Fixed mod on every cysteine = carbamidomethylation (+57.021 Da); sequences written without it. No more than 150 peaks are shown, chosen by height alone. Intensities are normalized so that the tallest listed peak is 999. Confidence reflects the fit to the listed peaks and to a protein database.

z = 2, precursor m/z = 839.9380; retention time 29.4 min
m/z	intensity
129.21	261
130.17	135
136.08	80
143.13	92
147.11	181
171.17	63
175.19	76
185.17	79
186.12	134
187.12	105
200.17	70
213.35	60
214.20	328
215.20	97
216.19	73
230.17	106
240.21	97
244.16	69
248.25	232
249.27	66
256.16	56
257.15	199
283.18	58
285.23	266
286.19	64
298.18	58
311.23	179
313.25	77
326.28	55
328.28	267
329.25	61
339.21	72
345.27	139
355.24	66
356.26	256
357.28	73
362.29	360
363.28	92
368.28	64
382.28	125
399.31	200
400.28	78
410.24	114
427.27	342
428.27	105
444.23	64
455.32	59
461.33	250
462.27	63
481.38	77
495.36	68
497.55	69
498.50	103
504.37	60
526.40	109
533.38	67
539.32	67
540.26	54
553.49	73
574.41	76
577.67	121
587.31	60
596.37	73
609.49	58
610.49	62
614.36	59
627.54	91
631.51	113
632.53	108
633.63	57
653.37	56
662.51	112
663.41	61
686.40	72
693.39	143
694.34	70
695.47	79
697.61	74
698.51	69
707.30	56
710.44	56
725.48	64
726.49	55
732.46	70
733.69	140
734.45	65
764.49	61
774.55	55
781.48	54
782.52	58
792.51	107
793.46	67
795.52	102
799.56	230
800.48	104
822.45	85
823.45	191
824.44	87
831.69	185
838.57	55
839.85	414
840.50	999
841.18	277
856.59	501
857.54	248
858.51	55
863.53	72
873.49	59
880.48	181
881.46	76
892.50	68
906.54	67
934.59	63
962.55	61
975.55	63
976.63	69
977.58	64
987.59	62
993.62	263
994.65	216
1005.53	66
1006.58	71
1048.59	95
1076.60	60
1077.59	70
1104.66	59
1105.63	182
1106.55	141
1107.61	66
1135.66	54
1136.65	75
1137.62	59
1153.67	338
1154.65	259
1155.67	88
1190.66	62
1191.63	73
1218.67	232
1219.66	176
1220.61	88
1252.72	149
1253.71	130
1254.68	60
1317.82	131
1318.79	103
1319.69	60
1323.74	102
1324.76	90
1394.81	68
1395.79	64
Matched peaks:
147.11,y1
248.25,y2
362.29,y3
461.33,y4
574.41,y5
631.51,y6
799.56,y8
856.59,y9
993.62,y10
497.55,y10^2
1153.67,y11
1252.72,y12
1323.74,y13
1394.81,y14
214.20,b3
285.23,b4
356.26,b5
427.27,b6
526.40,b7
686.40,b8
823.45,b9
880.48,b10
1048.59,b12
1105.63,b13
1218.67,b14
1317.82,b15
129.21,y1-18
230.17,y2-18
345.27,y3-17
781.48,y8-18
782.52,y8-17
976.63,y10-17
1135.66,y11-18
1136.65,y11-17
186.12,a3
328.28,a5
399.31,a6
357.28,b5+i
363.28,y3+i
428.27,b6+i
462.27,y4+i
800.48,y8+i
824.44,b9+i
857.54,y9+i
881.46,b10+i
1106.55,b13+i
1137.62,y11-17+i
1154.65,y11+i
1219.66,b14+i
1253.71,y12+i
1318.79,b15+i
1324.76,y13+i
1395.79,y14+i
Peptide call: GGVAAAVCHGPAGIVNTK
Confidence: 0.99
PTMs: only the fixed ones | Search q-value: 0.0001 | From protein: DJ-1/PfpI domain-containing protein (A0A913XRD9) | Order not fixed by the main ion series: G1-V3, P11-A12

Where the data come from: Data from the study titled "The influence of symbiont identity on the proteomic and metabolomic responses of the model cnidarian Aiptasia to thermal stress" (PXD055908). Species sampled: Exaiptasia diaphana. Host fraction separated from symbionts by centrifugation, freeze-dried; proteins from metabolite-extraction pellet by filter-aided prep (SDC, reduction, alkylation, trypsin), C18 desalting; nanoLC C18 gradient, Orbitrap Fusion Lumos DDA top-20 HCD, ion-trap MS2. Proteins were subjected to digestion with trypsin. MS instrument: Orbitrap Fusion Lumos | fragmentation: HCD. Fragment m/z values are accurate only to about 0.5.